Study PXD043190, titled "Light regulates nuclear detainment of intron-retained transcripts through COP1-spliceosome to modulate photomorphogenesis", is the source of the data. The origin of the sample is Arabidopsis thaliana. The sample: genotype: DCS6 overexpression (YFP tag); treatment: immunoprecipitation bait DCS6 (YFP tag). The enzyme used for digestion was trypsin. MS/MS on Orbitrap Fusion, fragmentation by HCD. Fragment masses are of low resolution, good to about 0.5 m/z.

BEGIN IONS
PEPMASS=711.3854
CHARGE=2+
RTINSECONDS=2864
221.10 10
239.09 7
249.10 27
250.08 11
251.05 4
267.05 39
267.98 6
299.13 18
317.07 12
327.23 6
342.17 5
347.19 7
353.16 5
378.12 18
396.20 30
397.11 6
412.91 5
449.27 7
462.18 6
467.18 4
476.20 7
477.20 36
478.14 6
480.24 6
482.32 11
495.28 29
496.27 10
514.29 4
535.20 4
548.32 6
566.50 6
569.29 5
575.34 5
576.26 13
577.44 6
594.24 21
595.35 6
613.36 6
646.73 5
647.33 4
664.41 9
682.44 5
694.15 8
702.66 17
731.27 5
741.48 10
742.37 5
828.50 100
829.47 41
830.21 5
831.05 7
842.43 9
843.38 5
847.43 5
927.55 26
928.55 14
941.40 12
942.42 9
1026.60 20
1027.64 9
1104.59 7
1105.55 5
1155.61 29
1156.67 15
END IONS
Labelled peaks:
- a2, 239.09
- b2-H2O, 249.10
- b2, 267.05
- y3, 347.19
- b3-H2O, 378.12
- b3, 396.20
- b3 M+1, 397.11
- a4, 467.18
- y4, 476.20
- b4-H2O, 477.20
- b4, 495.28
- b4 M+1, 496.27
- y5, 575.34
- b5-H2O, 576.26
- b5-H2O M+1, 577.44
- b5, 594.24
- b5 M+1, 595.35
- p-H2O 2+, 702.66
- y8, 828.50
- y8 M+1, 829.47
- b8, 847.43
- y9, 927.55
- y9 M+1, 928.55
- y10, 1026.60
- y10 M+1, 1027.64
- y11, 1155.61
- y11 M+1, 1156.67
Best candidate: EHEVVPGVVESLK [almost certain, 99%]
Mods: none | Calculated mass: 1420.7562 Da | Error: +0.0 ppm | Backbone bonds with an ion: 7 of 12 | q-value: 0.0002 | Observed mass: 1420.756 Da | Termini: one end was not made by the enzyme